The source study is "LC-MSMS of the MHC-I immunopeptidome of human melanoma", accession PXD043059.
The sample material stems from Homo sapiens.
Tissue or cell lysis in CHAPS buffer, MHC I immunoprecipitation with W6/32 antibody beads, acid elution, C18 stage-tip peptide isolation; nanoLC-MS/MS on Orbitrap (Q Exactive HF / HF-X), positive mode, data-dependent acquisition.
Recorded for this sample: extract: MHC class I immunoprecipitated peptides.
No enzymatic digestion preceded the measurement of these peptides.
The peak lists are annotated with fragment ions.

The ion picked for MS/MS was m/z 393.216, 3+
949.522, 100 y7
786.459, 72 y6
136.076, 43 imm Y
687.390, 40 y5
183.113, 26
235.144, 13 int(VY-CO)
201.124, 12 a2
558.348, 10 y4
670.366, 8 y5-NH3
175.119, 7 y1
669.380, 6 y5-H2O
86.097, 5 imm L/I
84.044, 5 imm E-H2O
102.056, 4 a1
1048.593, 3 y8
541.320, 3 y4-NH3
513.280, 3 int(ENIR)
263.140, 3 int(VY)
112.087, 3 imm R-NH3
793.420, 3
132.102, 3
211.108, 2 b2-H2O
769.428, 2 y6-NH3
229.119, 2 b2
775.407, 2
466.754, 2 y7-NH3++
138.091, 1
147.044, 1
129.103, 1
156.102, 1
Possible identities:
  EVYVENIRR (prob. 99%)
Elemental formula: C51H84N16O16
Bonds covered: 6 of 8
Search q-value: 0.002
Precursor neutral mass: 1176.626 Da